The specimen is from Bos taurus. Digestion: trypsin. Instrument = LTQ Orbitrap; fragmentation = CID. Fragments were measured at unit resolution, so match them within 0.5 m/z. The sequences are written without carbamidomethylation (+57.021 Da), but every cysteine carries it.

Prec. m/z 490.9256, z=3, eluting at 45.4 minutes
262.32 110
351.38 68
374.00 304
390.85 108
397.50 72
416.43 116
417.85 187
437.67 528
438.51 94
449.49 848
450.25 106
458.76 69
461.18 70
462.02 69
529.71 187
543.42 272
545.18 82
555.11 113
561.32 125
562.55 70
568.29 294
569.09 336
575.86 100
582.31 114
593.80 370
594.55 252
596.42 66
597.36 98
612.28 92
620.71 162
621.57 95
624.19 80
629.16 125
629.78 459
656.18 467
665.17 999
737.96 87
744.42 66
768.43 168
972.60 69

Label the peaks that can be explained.
543.42 → y9^2
561.32 → y4
593.80 → y10^2
596.42 → b7
629.78 → y11^2
665.17 → y12^2
972.60 → y8

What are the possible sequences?
AAAATLPANEKEER, 99%

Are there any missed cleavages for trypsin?
No cut occurred after K11, so the count is 1.

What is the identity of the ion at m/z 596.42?
m/z 596.42: b7, the first 7 residues (AAAATLP), charge 1+.

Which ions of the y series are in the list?
y4, y8, y9, y10, y11 and y12.

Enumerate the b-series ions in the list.
b7.